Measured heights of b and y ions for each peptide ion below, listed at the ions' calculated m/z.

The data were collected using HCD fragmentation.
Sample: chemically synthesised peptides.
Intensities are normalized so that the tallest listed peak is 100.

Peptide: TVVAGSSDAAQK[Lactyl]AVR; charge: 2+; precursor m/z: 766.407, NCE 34
175.119	23	y_1
201.123	95	b_2
274.187	5	y_2
300.192	31	b_3
345.224	13	y_3
371.229	5	b_4
545.341	10	y_4
616.815	2	y_12++
673.399	18	y_5
744.436	28	y_6
815.473	44	y_7
930.500	25	y_8
1017.532	42	y_9
1104.564	31	y_10
1161.586	100	y_11
1232.623	94	y_12
1331.691	38	y_13

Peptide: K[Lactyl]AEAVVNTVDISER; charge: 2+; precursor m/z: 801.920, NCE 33
175.119	36	y_1
272.160	41	b_2
304.162	3	y_2
391.194	12	y_3
401.203	57	b_3
410.214	2	y_7++
472.240	33	b_4
504.278	32	y_4
571.309	10	b_5
619.305	15	y_5
670.377	2	b_6
718.373	10	y_6
784.420	6	b_7
819.421	17	y_7
885.468	1	b_8
933.464	60	y_8
1032.532	100	y_9
1131.600	47	y_10
1202.638	39	y_11
1331.680	43	y_12
1402.717	17	y_13

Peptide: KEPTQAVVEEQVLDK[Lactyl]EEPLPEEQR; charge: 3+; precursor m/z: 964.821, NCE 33
175.119	22	y_1
258.145	11	b_2
303.178	15	y_2
329.661	10	y_5++
355.198	9	b_3
432.220	8	y_3
556.285	5	b_10++
561.263	5	y_4
658.315	98	y_5
754.409	16	b_7
771.400	13	y_6
853.478	20	b_8
868.452	100	y_7
982.520	12	b_9
997.495	32	y_8
1111.563	5	b_10
1126.537	23	y_9
1239.622	12	b_11
1326.654	9	y_10
1338.690	10	b_12
1441.681	15	y_11
1451.774	7	b_13
1554.765	5	y_12
1566.801	7	b_14

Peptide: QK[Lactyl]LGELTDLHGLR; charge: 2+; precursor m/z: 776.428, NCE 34
175.119	51	y_1
288.203	12	y_2
329.182	35	b_2
345.224	22	y_3
442.266	13	b_3
482.283	17	y_4
555.799	6	y_10++
595.367	51	y_5
710.394	17	y_6
811.442	40	y_7
924.526	49	y_8
957.489	4	b_8
1053.569	16	y_9
1110.590	100	y_10
1223.674	92	y_11

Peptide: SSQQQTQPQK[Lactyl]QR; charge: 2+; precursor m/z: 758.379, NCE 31
175.071	3	b_2
175.119	14	y_1
303.130	8	b_3
303.178	9	y_2
431.188	11	b_4
503.294	9	y_3
559.247	8	b_5
660.295	3	b_6
671.323	2	b_11++
728.405	100	y_5
788.353	1	b_7
856.464	18	y_6
957.511	39	y_7
1085.570	26	y_8
1213.628	7	y_9
1341.687	1	y_10

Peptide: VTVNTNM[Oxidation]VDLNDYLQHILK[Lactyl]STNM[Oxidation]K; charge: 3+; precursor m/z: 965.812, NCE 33
147.113	20	y_1
201.123	100	b_2
294.148	29	y_2
300.192	4	b_3
408.191	26	y_3
414.235	17	b_4
509.239	26	y_4
515.282	10	b_5
580.311	13	y_9++
596.271	70	y_5
700.882	7	y_11++
776.361	6	b_7
782.414	16	y_12++
796.387	55	y_6
839.927	5	y_13++
896.949	19	y_14++
909.471	65	y_7
953.491	28	y_15++
1011.004	47	y_16++
1022.555	42	y_8
1060.538	35	y_17++
1134.056	19	y_18++
1150.583	9	b_19++
1159.614	70	y_9
1191.077	13	y_19++
1241.601	13	y_20++
1287.673	17	y_10
1298.623	10	y_21++
1400.757	15	y_11
1563.820	10	y_12
1678.847	7	y_13
1792.890	8	y_14

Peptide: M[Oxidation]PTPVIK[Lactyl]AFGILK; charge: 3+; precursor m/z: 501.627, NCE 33
147.113	27	y_1
187.144	14	y_3++
245.095	57	b_2
260.197	46	y_2
346.143	29	b_3
373.281	10	y_3
424.766	8	y_7++
428.236	7	b_7++
430.302	35	y_4
443.196	12	b_4
542.264	78	b_5
577.371	55	y_5
648.408	100	y_6
655.348	38	b_6
848.524	59	y_7
961.608	12	y_8
1130.591	6	b_10

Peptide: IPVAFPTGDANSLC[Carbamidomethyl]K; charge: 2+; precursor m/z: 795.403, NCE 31
147.113	15	y_1
211.144	28	b_2
307.143	20	y_2
310.213	16	b_3
381.250	46	b_4
404.187	2	y_7++
420.228	9	y_3
507.260	12	y_4
528.318	13	b_5
531.748	10	y_10++
605.282	9	y_11++
625.371	1	b_6
690.335	4	y_13++
692.340	19	y_6
738.861	7	y_14++
807.367	1	y_7
864.388	6	y_8
898.467	1	b_9
965.436	10	y_9
969.504	1	b_10
1062.488	100	y_10
1170.579	1	b_12
1209.557	28	y_11
1280.594	17	y_12
1379.662	3	y_13
1476.715	1	y_14